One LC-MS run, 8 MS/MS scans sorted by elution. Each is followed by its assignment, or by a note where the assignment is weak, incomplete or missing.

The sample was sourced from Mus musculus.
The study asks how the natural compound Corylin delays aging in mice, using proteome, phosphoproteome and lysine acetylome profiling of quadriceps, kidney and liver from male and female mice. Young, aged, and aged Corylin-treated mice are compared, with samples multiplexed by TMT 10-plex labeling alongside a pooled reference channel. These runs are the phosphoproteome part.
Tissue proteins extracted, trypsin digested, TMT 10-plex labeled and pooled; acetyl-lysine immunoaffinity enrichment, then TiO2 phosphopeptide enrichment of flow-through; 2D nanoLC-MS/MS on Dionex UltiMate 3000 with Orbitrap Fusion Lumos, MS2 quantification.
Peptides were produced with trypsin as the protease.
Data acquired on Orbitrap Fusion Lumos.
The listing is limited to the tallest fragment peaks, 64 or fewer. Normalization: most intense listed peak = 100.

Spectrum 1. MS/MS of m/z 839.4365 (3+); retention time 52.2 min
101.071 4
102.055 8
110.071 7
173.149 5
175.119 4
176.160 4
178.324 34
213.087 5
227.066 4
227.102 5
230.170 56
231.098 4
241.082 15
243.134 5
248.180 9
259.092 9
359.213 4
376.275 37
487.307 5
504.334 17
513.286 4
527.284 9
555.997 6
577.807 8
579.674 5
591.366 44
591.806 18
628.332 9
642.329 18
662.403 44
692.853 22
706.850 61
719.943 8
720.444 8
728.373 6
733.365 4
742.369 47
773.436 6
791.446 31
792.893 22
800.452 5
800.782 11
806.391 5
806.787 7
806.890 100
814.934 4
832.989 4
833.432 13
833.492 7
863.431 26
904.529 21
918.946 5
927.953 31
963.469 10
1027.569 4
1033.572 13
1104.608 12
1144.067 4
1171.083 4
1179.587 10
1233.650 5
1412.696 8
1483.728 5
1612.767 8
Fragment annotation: 101.071 is imm(Q); 102.055 is imm(E); 110.071 is imm(H); 213.087 is internal ET-H2O; 230.170 is cleaved tag; 231.098 is internal ET; 243.134 is internal EL; 376.275 is y1; 487.307 is y2-NH3; 504.334 is y2; 591.366 is y3; 662.403 is y4; 706.850 is b7^2; 733.365 is b8-H2O^2; 742.369 is b8^2; 773.436 is y5-H2O; 791.446 is y5; 806.890 is b9^2; 833.432 is precursor-H2O^3; 863.431 is b10^2; 904.529 is y6; 918.946 is b11-H2O^2; 927.953 is b11^2; 963.469 is b12^2; 1033.572 is y7; 1104.608 is y8; 1412.696 is b7; 1483.728 is b8; 1612.767 is b9
Leading candidate: [TMT6plex]-QK[TMT6plex]YEETHAELEASQK[TMT6plex] and a potassium ion in place of a proton (+37.956 Da), position not fixed by the fragments
Certainty: 0.90
Neutral mass: 2515.288 Da

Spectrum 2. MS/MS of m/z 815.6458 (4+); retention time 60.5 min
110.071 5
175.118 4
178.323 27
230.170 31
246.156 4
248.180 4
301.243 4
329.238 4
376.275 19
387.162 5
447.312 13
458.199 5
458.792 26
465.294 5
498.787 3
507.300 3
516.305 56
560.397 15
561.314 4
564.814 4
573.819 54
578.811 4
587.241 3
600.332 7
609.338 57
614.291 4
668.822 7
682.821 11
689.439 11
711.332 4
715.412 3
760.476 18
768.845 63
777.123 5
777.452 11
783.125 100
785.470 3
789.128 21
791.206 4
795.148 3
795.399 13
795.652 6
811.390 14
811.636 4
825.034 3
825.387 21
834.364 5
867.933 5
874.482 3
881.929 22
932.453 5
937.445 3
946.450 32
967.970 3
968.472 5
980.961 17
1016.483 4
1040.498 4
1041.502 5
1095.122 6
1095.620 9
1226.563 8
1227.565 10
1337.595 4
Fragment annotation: 110.071 is imm(H); 230.170 is cleaved tag; 301.243 is a1; 329.238 is b1; 376.275 is y1; 387.162 is internal DDR; 447.312 is y2; 458.199 is internal ADDR; 458.792 is y6^2; 465.294 is b4^2; 507.300 is y7-H2O^2; 516.305 is y7^2; 560.397 is y3; 564.814 is y8-H2O^2; 573.819 is y8^2; 600.332 is y9-H2O^2; 609.338 is y9^2; 614.291 is b6^2; 682.821 is b7^2; 689.439 is y4; 711.332 is b8^2; 760.476 is y5; 768.845 is b9^2; 825.387 is b10^2; 881.929 is b11^2; 937.445 is b12-H2O^2; 946.450 is b12^2; 1227.565 is b6
Leading candidate: [TMT6plex]-VNK[TMT6plex]EC[Methylthio]C[Methylthio]HGDLLEC[Methylthio]ADDRAELAK[TMT6plex] as its M+2 isotope
Certainty: 0.99
PTMs: a TMT 6/10/11-plex tag on the N-terminus, a TMT 6/10/11-plex tag on K3, methylthio (MMTS) blocking on C5, methylthio (MMTS) blocking on C6, methylthio (MMTS) blocking on C13 and a TMT 6/10/11-plex tag on K22
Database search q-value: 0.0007
Source protein: Albumin (Alb, P07724)
Neutral mass: 3258.554 Da (M+2 peak)
Residues the ladder does not order: N2-E4

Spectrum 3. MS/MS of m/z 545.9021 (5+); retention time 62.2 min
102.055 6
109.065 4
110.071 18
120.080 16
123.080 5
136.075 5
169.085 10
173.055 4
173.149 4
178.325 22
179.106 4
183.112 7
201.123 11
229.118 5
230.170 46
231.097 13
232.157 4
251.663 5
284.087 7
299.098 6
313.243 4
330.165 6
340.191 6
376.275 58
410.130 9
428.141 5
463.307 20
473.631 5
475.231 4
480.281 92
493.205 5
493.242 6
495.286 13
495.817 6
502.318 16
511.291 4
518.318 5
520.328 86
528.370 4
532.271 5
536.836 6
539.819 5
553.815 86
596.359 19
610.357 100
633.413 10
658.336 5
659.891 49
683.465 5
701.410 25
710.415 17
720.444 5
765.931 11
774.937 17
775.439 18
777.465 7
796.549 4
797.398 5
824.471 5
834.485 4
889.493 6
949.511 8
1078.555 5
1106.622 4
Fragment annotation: 102.055 is imm(E); 120.080 is imm(F); 173.055 is internal N[Deamidated]G; 183.112 is internal VT-H2O; 201.123 is internal VT; 229.118 is internal EV; 230.170 is cleaved tag; 231.097 is internal TE; 232.157 is y2^2; 251.663 is y3-H2O^2; 330.165 is internal VTE; 376.275 is y1; 463.307 is y2; 480.281 is b5^2; 502.318 is y3-H2O; 520.328 is y3; 553.815 is b6^2; 610.357 is b7^2; 633.413 is y4; 659.891 is b8^2; 701.410 is b9-H2O^2; 710.415 is b9^2; 720.444 is y5; 765.931 is b10-H2O^2; 774.937 is b10^2; 775.439 is b10^2 13C; 777.465 is y6; 824.471 is b11^2; 834.485 is y7; 949.511 is y8; 1078.555 is y9; 1106.622 is b6
Leading candidate: [TMT6plex]-EK[TMT6plex]GADFLVTEVEN[Deamidated]GGSLGSK[TMT6plex]
Certainty: 0.90
PTMs: a TMT 6/10/11-plex tag on the N-terminus, a TMT 6/10/11-plex tag on K2, deamidation on N13 and a TMT 6/10/11-plex tag on K20
Precursor mass error: -1.8 ppm
Source protein: Pyruvate kinase PKM (Pkm, P52480)
Neutral mass: 2724.474 Da
Residues the ladder does not order: E1-D5

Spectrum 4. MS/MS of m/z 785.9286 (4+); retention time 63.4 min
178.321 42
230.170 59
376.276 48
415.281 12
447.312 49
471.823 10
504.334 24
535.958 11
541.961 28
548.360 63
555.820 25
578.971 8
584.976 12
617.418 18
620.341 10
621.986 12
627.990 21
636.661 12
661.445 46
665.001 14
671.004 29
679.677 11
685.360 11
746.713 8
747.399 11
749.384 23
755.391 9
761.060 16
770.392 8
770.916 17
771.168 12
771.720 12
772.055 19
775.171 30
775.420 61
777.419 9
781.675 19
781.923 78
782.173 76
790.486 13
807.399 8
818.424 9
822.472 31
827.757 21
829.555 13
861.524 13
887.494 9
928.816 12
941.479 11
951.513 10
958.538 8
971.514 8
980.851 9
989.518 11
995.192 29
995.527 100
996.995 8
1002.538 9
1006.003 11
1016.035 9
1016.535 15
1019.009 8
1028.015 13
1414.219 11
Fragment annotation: none made
Leading candidate: unknown
Neutral mass: 3139.685 Da

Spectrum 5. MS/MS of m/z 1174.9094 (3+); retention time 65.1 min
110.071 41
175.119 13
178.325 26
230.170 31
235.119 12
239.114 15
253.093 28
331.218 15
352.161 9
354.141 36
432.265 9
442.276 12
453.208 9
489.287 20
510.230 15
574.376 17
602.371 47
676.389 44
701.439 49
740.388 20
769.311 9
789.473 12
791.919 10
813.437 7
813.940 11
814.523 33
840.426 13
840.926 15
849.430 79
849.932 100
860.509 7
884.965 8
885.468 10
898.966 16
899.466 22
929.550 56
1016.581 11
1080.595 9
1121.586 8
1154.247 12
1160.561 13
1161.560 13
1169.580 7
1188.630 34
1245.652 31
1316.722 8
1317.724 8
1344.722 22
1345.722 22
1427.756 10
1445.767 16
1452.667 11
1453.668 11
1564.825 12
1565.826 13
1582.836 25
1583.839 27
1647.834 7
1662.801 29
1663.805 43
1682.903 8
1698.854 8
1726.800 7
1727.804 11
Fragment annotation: 110.071 is imm(H); 175.119 is y1; 230.170 is cleaved tag; 235.119 is internal PH; 239.114 is internal TH; 253.093 is internal HN[Deamidated]; 331.218 is b1; 352.161 is internal HN[Deamidated]V; 354.141 is internal THN[Deamidated]; 432.265 is b2; 442.276 is y4-CH4SO; 453.208 is internal VTHN[Deamidated]; 489.287 is b3; 574.376 is a4; 602.371 is b4; 676.389 is y6-CH4SO; 701.439 is b5; 740.388 is y6; 789.473 is y7-CH4SO; 791.919 is b14^2; 814.523 is b6; 840.426 is b15-H2O^2; 840.926 is b15-H2O^2 13C; 849.430 is b15^2; 849.932 is b15^2 13C; 860.509 is y8-CH4SO; 898.966 is b16^2; 899.466 is b16^2 13C; 929.550 is b7; 1016.581 is b8; 1160.561 is y10-CH4SO; 1161.560 is y10-CH4SO 13C; 1188.630 is b10; 1245.652 is b11; 1316.722 is a12; 1317.724 is a12 13C; 1344.722 is b12; 1345.722 is b12 13C; 1427.756 is b13-H2O; 1445.767 is b13; 1452.667 is y26-NH3^2; 1564.825 is b14-H2O; 1565.826 is b14-H2O 13C; 1582.836 is b14; 1583.839 is b14 13C; 1662.801 is y14-CH4SO; 1663.805 is y14-CH4SO 13C; 1726.800 is y14; 1727.804 is y14 13C
Leading candidate: [TMT6plex]-TTGIVLDSGDGVTHN[Deamidated]VPIYEGY[Phospho]ALPHAIM[Oxidation]R
Certainty: 0.90
PTMs: a TMT 6/10/11-plex tag on the N-terminus, deamidation on N15, phosphorylation on Y22 and oxidation on M29
Precursor mass error: -1.2 ppm
Neutral mass: 3521.706 Da
Residues the ladder does not order: G9-D10, P17-L24, P25-M29

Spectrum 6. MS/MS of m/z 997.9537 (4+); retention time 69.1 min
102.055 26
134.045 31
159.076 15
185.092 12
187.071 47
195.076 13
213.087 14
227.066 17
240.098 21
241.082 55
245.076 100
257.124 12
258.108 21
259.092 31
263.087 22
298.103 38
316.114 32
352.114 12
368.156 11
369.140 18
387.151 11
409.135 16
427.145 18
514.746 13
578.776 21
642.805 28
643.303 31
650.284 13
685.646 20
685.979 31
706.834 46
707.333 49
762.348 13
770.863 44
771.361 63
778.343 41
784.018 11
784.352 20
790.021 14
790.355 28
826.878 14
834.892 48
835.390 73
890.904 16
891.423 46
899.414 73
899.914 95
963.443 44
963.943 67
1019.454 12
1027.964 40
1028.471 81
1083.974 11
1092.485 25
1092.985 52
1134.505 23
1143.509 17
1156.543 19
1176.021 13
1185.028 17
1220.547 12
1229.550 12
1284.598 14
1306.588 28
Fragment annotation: 102.055 is imm(E); 134.045 is y1; 159.076 is internal GE-CO; 187.071 is internal GE; 240.098 is internal EQ-H2O; 241.082 is internal EE-H2O; 245.076 is y2-H2O; 257.124 is internal QQ; 258.108 is internal EQ; 259.092 is internal EE; 263.087 is y2; 298.103 is internal GEE-H2O; 316.114 is internal GEE; 369.140 is internal Q[Deamidated]QE-H2O; 387.151 is internal Q[Deamidated]QE; 514.746 is b7^2; 578.776 is b8^2; 642.805 is b9^2; 643.303 is b9^2 13C; 650.284 is b4; 706.834 is b10^2; 707.333 is b10^2 13C; 762.348 is b11-NH3^2; 770.863 is b11^2; 771.361 is b11^2 13C; 778.343 is b5; 834.892 is b12^2; 835.390 is b12^2 13C; 890.904 is b13-NH3^2; 891.423 is b6; 899.414 is b13^2; 899.914 is b13^2 13C; 963.443 is b14^2; 963.943 is b14^2 13C; 1019.454 is b15-NH3^2; 1027.964 is b15^2; 1028.471 is b15^2 13C; 1083.974 is b16-NH3^2; 1092.485 is b16^2; 1092.985 is b16^2 13C; 1134.505 is b17-NH3^2; 1156.543 is b8; 1185.028 is b18-NH3^2; 1220.547 is b19-NH3^2; 1284.598 is b9; 1306.588 is b21-NH3^2
Leading candidate: [TMT6plex]-AAC[Methylthio]EQLHQQQQQQ[Deamidated]QEETTAATLLLQGEEEGEED
Certainty: 0.50
Other contenders: [TMT6plex]-AAC[Methylthio]EQLHQQQQQ[Deamidated]QQEETTAATLLLQGEEEGEED (0.20); [TMT6plex]-AAC[Methylthio]EQLHQQQQ[Deamidated]QQQEETTAATLLLQGEEEGEED (0.10); [TMT6plex]-AAC[Methylthio]EQLHQQQQQQQ[Deamidated]EETTAATLLLQGEEEGEED (0.05)
The peaks do not settle the modification site.
Source protein: Transcriptional activator protein Pur-alpha (Pura, P42669)
Neutral mass: 3987.786 Da

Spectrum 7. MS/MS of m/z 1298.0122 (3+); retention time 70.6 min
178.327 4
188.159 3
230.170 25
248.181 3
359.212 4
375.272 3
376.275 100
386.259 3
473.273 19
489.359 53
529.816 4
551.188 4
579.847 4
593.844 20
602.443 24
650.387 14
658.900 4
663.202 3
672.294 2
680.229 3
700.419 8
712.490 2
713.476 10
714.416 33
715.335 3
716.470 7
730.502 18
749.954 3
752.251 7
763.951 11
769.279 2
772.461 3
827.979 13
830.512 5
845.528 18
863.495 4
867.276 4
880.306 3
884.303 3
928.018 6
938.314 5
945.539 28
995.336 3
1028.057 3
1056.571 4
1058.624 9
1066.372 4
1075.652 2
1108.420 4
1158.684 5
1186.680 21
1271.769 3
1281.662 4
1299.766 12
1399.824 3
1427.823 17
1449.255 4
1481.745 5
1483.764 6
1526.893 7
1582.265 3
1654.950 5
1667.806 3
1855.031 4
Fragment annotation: 230.170 is cleaved tag; 359.212 is b1; 376.275 is y1; 473.273 is b4^2; 489.359 is y2; 529.816 is b5^2; 551.188 is internal RC[Trioxidation]DQ; 593.844 is b6^2; 602.443 is y3; 650.387 is b7^2; 700.419 is internal K[TMT6plex]NDL; 712.490 is y4-H2O; 713.476 is y4-NH3; 714.416 is b8^2; 716.470 is b2; 730.502 is y4; 763.951 is b9^2; 827.979 is b10^2; 830.512 is b3; 845.528 is y5; 863.495 is b11^2; 928.018 is b12^2; 945.539 is b4; 1028.057 is b14^2; 1056.571 is b15^2; 1058.624 is b5; 1158.684 is a6; 1186.680 is b6; 1271.769 is a7; 1281.662 is y8; 1299.766 is b7; 1399.824 is a8; 1427.823 is b8; 1481.745 is y10; 1526.893 is b9; 1654.950 is b10; 1667.806 is y12; 1855.031 is b12
Leading candidate: [TMT6plex]-EK[TMT6plex]NDLQLQVQAEAEGLADAEERC[Trioxidation]DQLIK[TMT6plex]
Certainty: 0.85
PTMs: a TMT 6/10/11-plex tag on the N-terminus, a TMT 6/10/11-plex tag on K2, trioxidation on C23 and a TMT 6/10/11-plex tag on K28
Precursor mass error: +0.2 ppm
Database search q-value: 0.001
Source protein: Myosin-2 (Myh2, G3UW82)
Neutral mass: 3891.015 Da
Residues the ladder does not order: A13-E14, A17-D18, A19-E20, E21-C23

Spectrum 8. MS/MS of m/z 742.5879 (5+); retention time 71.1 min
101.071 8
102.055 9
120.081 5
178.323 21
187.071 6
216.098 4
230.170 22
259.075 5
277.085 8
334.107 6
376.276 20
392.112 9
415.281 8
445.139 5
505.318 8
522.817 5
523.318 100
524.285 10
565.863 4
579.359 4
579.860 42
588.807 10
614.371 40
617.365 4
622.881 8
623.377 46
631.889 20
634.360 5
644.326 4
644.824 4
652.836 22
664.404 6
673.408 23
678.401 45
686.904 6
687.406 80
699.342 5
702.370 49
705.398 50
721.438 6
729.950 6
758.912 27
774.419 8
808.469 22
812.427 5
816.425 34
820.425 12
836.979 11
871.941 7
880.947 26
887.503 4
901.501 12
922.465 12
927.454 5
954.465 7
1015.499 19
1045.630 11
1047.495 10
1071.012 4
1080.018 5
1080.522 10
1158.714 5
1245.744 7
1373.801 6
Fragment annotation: 101.071 is imm(Q); 102.055 is imm(E); 187.071 is internal GE; 216.098 is internal SQ; 230.170 is cleaved tag; 259.075 is internal EM[Oxidation]-H2O; 277.085 is internal EM[Oxidation]; 334.107 is internal GEM[Oxidation]; 376.276 is y1; 392.112 is internal M[Oxidation]ED; 415.281 is b3^2; 505.318 is y2; 523.318 is b5^2; 524.285 is y7^2; 579.860 is b6^2; 588.807 is y8^2; 614.371 is b7-H2O^2; 623.377 is b7^2; 634.360 is y3; 644.326 is y9-NH3^2; 644.824 is y9-NH3^2 13C; 652.836 is y9^2; 678.401 is b8-H2O^2; 687.406 is b8^2; 702.370 is y10^2; 705.398 is y4; 758.912 is y11^2; 816.425 is y12^2; 820.425 is y5; 871.941 is y13-H2O^2; 880.947 is y13^2; 922.465 is y14-CH4SO^2; 954.465 is y14^2; 1015.499 is y16-CH4SO^2; 1045.630 is b5; 1047.495 is y16^2; 1158.714 is b6; 1245.744 is b7; 1373.801 is b8
Leading candidate: [TMT6plex]-K[TMT6plex]LETDISQIQGEM[Oxidation]EDIVQEARN[Deamidated]AEEK[TMT6plex] as its M+1 isotope
Certainty: 0.90
PTMs: a TMT 6/10/11-plex tag on the N-terminus, a TMT 6/10/11-plex tag on K1, oxidation on M13, deamidation on N22 and a TMT 6/10/11-plex tag on K26
Neutral mass: 3707.903 Da (M+1 peak)
Residues the ladder does not order: K1-E3, T4-D5, I9-Q10, G11-E12, A20-R21